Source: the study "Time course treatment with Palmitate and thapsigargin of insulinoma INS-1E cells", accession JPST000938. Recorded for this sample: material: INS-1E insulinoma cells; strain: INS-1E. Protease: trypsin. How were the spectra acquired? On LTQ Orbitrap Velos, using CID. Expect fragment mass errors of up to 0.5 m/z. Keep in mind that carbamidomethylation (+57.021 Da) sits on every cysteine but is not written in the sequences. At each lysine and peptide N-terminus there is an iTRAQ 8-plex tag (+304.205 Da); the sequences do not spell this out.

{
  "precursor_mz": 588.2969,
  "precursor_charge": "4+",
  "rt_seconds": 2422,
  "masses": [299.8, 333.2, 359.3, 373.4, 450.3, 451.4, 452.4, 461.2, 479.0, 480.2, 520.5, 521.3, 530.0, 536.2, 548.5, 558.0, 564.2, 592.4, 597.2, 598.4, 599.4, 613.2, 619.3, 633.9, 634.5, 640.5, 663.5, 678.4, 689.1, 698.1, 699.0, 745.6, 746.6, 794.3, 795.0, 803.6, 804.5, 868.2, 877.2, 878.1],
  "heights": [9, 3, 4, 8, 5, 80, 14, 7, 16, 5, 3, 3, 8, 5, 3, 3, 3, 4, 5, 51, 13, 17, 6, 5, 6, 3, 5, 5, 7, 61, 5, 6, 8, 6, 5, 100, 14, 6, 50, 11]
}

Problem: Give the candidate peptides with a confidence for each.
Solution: SEAATDREDDPNFFK (confidence 0.99)

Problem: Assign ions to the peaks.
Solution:
- y1, 451.4
- y2, 598.4
- y2(2+), 299.8
- y3, 745.6
- y5(2+), 479.0
- y10(3+), 530.0
- b3, 592.4
- b4, 663.5
- b9(2+), 640.5
- b10(2+), 698.1
- b12(2+), 803.6
- b13(2+), 877.2
- y1+i, 452.4
- y2+i, 599.4

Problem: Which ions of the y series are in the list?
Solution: y1, y2, y3, y5 and y10.

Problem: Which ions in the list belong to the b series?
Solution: b3, b4, b9, b10, b12 and b13.